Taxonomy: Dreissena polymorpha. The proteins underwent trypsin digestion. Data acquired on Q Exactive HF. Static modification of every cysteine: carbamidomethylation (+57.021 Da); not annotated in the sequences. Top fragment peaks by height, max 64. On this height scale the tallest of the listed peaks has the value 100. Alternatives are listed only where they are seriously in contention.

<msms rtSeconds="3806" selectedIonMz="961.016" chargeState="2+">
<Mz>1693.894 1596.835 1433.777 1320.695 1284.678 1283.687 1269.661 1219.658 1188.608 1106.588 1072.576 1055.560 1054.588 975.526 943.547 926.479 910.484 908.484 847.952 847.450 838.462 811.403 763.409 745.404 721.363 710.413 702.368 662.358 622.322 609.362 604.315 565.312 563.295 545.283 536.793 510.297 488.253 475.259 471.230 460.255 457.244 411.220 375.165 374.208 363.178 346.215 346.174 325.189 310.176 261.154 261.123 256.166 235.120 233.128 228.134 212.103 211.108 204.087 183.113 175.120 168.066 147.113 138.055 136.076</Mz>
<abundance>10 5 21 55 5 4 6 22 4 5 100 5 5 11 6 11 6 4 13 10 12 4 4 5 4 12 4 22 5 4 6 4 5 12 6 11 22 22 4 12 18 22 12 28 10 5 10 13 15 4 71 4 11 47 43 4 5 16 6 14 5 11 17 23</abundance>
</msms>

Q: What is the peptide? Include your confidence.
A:
1) INPYITFPHQTVVTYK (0.99)

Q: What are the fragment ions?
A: imm Y at 136.08 | y1 at 147.11 | b2-NH3 at 211.11 | int. NP at 212.10 | b2 at 228.13 | int. PY-CO at 233.13 | int. PH at 235.12 | int. PY at 261.12 | y2 at 310.18 | b3 at 325.19 | int. TFP at 346.17 | int. PHQ at 363.18 | int. PYI at 374.21 | int. NPY at 375.17 | y3 at 411.22 | a4 at 460.26 | b4-NH3 at 471.23 | int. PYIT at 475.26 | b4 at 488.25 | y4 at 510.30 | y9++ at 536.79 | int. PHQTV at 563.30 | y5 at 609.36 | int. PYITF at 622.32 | int. PHQTVV at 662.36 | y6 at 710.41 | y7 at 838.46 | y14++ at 847.45 | y14++ isotope at 847.95 | y8 at 975.53 | y9-NH3 at 1055.56 | y9 at 1072.58 | y10 at 1219.66 | y11 at 1320.70 | y12 at 1433.78 | y13 at 1596.84 | y14 at 1693.89

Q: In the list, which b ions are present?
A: b2, b3 and b4.

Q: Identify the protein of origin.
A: Sushi domain-containing protein (DPMN_150157, A0A9D4FFV8), residues 110 to 125.